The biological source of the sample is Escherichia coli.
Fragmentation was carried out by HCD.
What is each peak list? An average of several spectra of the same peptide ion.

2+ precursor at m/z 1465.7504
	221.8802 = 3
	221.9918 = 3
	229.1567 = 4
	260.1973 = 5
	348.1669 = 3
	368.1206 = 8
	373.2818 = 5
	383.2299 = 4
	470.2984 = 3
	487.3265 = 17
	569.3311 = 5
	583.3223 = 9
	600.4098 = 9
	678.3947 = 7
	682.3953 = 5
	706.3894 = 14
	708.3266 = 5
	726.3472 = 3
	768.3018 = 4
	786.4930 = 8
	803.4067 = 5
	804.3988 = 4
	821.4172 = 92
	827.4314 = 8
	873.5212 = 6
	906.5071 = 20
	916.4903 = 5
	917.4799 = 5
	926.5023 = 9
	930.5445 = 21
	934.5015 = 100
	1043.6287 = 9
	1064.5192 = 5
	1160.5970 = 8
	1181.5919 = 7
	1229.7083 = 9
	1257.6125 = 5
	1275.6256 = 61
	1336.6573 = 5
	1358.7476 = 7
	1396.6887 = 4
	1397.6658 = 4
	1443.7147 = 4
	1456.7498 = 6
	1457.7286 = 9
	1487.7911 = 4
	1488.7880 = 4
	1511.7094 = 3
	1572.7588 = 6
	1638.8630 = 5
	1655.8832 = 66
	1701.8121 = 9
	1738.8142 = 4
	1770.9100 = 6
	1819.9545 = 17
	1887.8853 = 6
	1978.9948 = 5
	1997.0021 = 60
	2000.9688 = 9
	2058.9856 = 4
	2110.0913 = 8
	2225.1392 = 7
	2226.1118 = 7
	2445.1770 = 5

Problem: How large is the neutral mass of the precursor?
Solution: Neutral mass = 2 × (m/z − 1.00728) = 2929.486 Da.

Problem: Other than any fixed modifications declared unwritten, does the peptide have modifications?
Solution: Modifications to report: none.

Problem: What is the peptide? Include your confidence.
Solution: INILDHDIPEDPAEEWLGSWINLLK - confident, 99%

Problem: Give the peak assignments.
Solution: y2+ = 260.1973; DHD internal = 368.1206; y3+ = 373.2818; y4-NH3+ = 470.2984; y4+ = 487.3265; b5+ = 569.3311; y5+ = 600.4098; a6+ = 678.3947; b6+ = 706.3894; PAEEWL internal = 726.3472; y6+ = 786.4930; b7-H2O+ = 803.4067; b7-H2O+ iso1 = 804.3988; b7+ = 821.4172; y7+ = 873.5212; a8+ = 906.5071; b8-H2O+ = 916.4903; b8-NH3+ = 917.4799; y8+ = 930.5445; b8+ = 934.5015; y9+ = 1043.6287; b10+ = 1160.5970; y20++ = 1181.5919; y10+ = 1229.7083; b11-H2O+ = 1257.6125; b11+ = 1275.6256; y11+ = 1358.7476; b13+ = 1443.7147; prec-H2O++ = 1456.7498; y12+ = 1487.7911; y12+ iso1 = 1488.7880; b14+ = 1572.7588; y14-NH3+ = 1638.8630; y14+ = 1655.8832; b15+ = 1701.8121; y15+ = 1770.9100; b16+ = 1887.8853; y17-H2O+ = 1978.9948; y17+ = 1997.0021; b17+ = 2000.9688; y18+ = 2110.0913

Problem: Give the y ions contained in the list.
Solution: y2, y3, y4, y5, y6, y7, y8, y9, y10, y11, y12, y14, y15, y17, y18 and y20.

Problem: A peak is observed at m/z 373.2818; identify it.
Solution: The signal at m/z 373.2818 corresponds to y3+, namely the last 3 residues (LLK), charge 1+.

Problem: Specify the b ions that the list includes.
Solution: b5, b6, b7, b8, b10, b11, b13, b14, b15, b16 and b17.

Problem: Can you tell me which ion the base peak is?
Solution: You are looking at b8+ at m/z 934.5015, which corresponds to the first 8 residues (INILDHDI), charge 1+.